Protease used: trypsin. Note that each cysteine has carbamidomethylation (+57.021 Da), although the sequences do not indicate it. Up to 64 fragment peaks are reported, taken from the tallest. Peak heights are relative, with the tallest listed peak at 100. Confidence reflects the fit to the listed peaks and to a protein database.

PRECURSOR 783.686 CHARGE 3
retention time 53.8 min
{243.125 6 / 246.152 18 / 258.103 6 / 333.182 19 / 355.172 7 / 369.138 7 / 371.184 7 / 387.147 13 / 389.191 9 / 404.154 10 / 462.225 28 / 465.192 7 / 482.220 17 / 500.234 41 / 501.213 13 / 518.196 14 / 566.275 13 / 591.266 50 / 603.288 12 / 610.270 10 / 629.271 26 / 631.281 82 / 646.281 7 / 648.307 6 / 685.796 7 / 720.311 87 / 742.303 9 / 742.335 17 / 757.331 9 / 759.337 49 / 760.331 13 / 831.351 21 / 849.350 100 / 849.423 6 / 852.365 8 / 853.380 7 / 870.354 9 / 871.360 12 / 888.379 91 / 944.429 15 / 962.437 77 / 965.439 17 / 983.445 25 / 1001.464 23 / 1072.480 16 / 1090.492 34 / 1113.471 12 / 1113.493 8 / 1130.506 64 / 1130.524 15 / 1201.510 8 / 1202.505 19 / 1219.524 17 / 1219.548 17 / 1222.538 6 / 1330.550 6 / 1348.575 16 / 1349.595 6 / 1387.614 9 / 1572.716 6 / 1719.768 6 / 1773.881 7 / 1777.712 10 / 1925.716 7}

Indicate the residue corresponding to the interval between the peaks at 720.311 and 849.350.
Subtraction gives 129.039, which matches the residue mass of glutamate (E) (129.043).

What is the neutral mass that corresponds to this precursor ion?
In daltons, 2348.036, from (m/z − 1.00728) × 3.

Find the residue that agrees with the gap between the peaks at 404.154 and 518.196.
Here the gap is 114.042, a match for asparagine (N) with its residue mass of 114.043.

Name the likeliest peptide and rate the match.
M(ox)QQNIQELEEQLEEEESAR (near certain)

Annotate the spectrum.
y2 246.152
y3 333.182
internal-EEQ-H2O 369.138
internal-EEQ 387.147
b3 404.154
y4 462.225
internal-QELE 500.234
internal-ELEE 501.213
b4 518.196
y5 591.266
a5 603.288
y10(2+) 610.270
b5 631.281
y6 720.311
b6-NH3 742.303
b6 759.337
y7-H2O 831.351
y7 849.350
b7-H2O 870.354
b7-NH3 871.360
b7 888.379
y8-H2O 944.429
y8 962.437
b8-H2O 983.445
b8 1001.464
y9-H2O 1072.480
y9 1090.492
b9-NH3 1113.493
b9 1130.506
y10-H2O 1201.510
y10-NH3 1202.505
y10 1219.548
y11-H2O 1330.550
y11 1348.575
b11 1387.614
y13-H2O 1572.716

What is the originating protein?
Myosin-9 (MYH9, P35579), residues 941 to 959.

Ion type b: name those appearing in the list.
b3, b4, b5, b6, b7, b8, b9 and b11.

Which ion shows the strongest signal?
The ion at m/z 849.350 is y7, corresponding to the last 7 residues (EEEESAR), charge 1+.